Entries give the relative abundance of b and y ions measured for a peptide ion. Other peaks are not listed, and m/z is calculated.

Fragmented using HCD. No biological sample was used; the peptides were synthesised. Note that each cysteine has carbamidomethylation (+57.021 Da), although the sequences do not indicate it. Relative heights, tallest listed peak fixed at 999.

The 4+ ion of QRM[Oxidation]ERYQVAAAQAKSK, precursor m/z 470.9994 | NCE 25
316.690 222 y(6)^2+; 336.828 111 b(7)^3+; 393.529 222 b(9)^3+; 433.277 555 y(4); 504.738 555 b(7)^2+; 554.272 666 b(8)^2+;
561.336 333 y(5); 584.977 222 y(15)^3+; 589.790 666 b(9)^2+; 625.309 999 b(10)^2+; 632.373 222 y(6); 660.828 444 b(11)^2+;
703.410 222 y(7)

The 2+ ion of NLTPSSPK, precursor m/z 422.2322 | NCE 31
147.113 80 y(1); 228.134 340 b(2); 244.166 589 y(2); 258.145 200 y(5)^2+; 308.669 20 y(6)^2+; 329.182 100 b(3);
331.198 230 y(3); 418.230 150 y(4); 515.282 999 y(5); 616.330 769 y(6); 729.414 30 y(7)

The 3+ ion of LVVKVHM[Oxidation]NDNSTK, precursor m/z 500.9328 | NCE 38
147.113 740 y(1); 213.160 999 b(2); 248.160 456 y(2); 335.193 271 y(3); 449.235 567 y(4); 481.703 740 y(8)^2+;
531.238 358 y(9)^2+; 564.262 99 y(5); 595.285 691 y(10)^2+; 644.819 728 y(11)^2+; 678.305 629 y(6); 694.354 715 y(12)^2+;
825.341 506 y(7); 962.400 542 y(8); 1061.468 358 y(9)

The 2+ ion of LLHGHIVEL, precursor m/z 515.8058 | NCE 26
132.102 130 y(1); 227.175 80 b(2); 261.145 200 y(2); 279.661 20 b(5)^2+; 336.203 250 b(6)^2+; 360.213 70 y(3);
364.234 100 b(3); 385.737 460 b(7)^2+; 402.722 290 y(7)^2+; 421.256 20 b(4); 450.259 999 b(8)^2+; 459.264 110 y(8)^2+;
558.315 270 b(5); 610.356 10 y(5); 667.377 50 y(6); 671.399 320 b(6); 770.467 400 b(7); 804.436 150 y(7);
899.510 120 b(8); 917.520 20 y(8)

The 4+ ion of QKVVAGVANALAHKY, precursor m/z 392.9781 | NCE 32
182.081 539 y(1); 224.121 26 y(3)^2+; 257.161 118 b(2); 259.640 53 y(4)^2+; 263.671 26 b(5)^2+; 310.176 999 y(2);
316.182 171 y(5)^2+; 341.716 39 b(7)^2+; 351.700 158 y(6)^2+; 356.229 434 b(3); 408.722 434 y(7)^2+; 434.256 39 b(9)^2+;
444.240 959 y(8)^2+; 447.235 697 y(3); 455.298 184 b(4); 493.775 131 y(9)^2+; 518.272 907 y(4); 522.285 394 y(10)^2+;
526.335 53 b(5); 557.804 131 y(11)^2+; 583.356 250 b(6); 607.338 39 y(12)^2+; 631.356 539 y(5); 682.425 92 b(7);
702.393 513 y(6); 816.436 302 y(7); 887.473 434 y(8)

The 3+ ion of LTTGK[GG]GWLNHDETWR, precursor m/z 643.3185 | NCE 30
175.119 80 y(1); 215.139 260 b(2); 361.198 40 y(2); 422.191 100 y(6)^2+; 462.246 160 y(3); 479.212 90 y(7)^2+;
535.754 80 y(8)^2+; 591.289 200 y(4); 628.794 70 y(9)^2+; 657.305 450 y(10)^2+; 706.315 200 y(5); 778.374 220 y(11)^2+;
806.884 559 y(12)^2+; 843.374 160 y(6); 857.408 999 y(13)^2+; 907.932 380 y(14)^2+; 957.417 210 y(7); 1070.501 120 y(8);
1313.602 90 y(10)

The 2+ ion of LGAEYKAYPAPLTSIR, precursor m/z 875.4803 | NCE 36
171.113 100 b(2); 175.119 70 y(1); 242.150 140 b(3); 288.203 20 y(2); 371.193 140 b(4); 375.235 30 y(3);
476.283 30 y(4); 534.256 40 b(5); 608.856 20 y(11)^2+; 662.351 30 b(6); 686.420 110 y(6); 733.388 110 b(7);
757.457 50 y(7); 854.509 999 y(8); 896.451 50 b(8); 1017.573 410 y(9); 1088.610 549 y(10); 1216.705 170 y(11);
1379.768 50 y(12)

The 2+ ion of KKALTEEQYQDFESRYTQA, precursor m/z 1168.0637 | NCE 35
218.114 80 y(2); 257.197 749 b(2); 319.161 50 y(3); 328.234 539 b(3); 441.318 619 b(4); 542.366 320 b(5);
638.326 160 y(5); 671.409 400 b(6); 725.358 979 y(6); 800.451 360 b(7); 854.400 320 y(7); 927.455 120 b(15)^2+;
928.510 310 b(8); 1001.469 999 y(8); 1059.510 100 b(17)^2+; 1091.573 180 b(9); 1104.016 210 y(18)^2+; 1116.496 390 y(9);
1123.540 120 b(18)^2+; 1219.632 90 b(10); 1244.554 330 y(10); 1334.659 120 b(11); 1407.618 270 y(11); 1535.676 110 y(12);
1664.719 70 y(13)

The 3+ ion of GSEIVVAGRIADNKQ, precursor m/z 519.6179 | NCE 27
145.061 120 b(2); 147.076 140 y(1); 274.103 310 b(3); 275.171 30 y(2); 387.187 160 b(4); 389.214 120 y(3);
451.246 160 y(8)^2+; 486.256 70 b(5); 486.765 350 y(9)^2+; 504.241 20 y(4); 536.299 739 y(10)^2+; 575.278 20 y(5);
585.324 20 b(6); 585.833 999 y(11)^2+; 642.375 380 y(12)^2+; 688.362 10 y(6); 706.896 120 y(13)^2+; 901.485 10 y(8);
972.522 30 y(9); 1071.591 20 y(10)